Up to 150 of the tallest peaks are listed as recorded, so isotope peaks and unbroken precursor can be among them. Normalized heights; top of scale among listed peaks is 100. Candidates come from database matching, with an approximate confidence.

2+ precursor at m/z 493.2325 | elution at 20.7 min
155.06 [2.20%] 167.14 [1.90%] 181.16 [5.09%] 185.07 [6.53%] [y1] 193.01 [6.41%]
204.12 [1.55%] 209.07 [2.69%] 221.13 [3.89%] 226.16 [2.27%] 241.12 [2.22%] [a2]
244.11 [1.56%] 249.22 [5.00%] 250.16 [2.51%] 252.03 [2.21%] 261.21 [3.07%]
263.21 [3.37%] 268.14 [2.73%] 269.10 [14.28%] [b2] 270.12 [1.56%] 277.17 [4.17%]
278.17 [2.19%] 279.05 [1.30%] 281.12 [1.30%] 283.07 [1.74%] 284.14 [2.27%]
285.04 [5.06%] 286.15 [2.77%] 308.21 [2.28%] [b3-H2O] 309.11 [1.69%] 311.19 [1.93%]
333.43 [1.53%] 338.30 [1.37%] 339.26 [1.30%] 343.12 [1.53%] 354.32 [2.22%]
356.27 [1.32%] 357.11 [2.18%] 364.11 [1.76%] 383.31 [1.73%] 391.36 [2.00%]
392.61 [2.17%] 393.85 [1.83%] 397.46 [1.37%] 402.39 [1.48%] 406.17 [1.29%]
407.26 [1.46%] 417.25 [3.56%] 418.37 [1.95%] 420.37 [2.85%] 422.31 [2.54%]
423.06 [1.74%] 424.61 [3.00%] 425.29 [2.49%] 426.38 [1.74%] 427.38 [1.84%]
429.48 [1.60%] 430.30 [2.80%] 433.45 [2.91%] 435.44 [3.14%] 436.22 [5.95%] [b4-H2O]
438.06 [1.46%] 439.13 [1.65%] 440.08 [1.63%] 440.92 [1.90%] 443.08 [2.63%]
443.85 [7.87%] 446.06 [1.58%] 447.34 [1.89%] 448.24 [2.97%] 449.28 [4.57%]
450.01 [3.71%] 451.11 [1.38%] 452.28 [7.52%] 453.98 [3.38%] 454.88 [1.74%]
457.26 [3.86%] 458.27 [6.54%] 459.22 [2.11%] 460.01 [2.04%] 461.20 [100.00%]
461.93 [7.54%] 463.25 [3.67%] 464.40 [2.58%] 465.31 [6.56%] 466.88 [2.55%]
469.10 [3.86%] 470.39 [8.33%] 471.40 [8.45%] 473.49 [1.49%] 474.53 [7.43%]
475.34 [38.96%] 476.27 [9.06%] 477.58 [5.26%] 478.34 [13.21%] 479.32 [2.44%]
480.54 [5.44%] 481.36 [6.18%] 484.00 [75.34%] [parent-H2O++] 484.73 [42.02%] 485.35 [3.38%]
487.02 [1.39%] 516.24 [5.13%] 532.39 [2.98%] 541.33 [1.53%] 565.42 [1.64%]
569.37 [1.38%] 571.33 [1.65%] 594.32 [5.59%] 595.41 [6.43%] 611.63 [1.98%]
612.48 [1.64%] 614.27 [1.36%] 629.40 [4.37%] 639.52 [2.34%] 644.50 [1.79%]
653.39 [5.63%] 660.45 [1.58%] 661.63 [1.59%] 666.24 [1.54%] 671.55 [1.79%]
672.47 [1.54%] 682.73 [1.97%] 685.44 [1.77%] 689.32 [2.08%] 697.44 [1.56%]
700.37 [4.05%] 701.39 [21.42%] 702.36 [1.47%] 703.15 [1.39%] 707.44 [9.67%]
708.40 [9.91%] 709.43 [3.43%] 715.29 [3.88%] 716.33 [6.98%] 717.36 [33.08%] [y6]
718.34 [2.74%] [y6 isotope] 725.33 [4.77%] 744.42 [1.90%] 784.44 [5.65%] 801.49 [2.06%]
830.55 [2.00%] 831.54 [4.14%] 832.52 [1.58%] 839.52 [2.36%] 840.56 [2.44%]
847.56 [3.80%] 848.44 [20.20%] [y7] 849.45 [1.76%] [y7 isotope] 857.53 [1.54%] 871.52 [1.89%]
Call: HMGQVM(+15.99)TR(+10.01) - fair; HM(+15.99)GQVMTR(+10.01) - speculative
These differ only in where the modification sits.
Neutral mass: 984.450 Da

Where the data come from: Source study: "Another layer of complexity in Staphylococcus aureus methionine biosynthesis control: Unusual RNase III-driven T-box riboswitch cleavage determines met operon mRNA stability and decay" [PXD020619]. organism=Staphylococcus aureus subsp. aureus str. Newman. The proteins underwent trypsin digestion. Fragmentation used: CID. The fragment scans are low resolution (about ±0.5 m/z).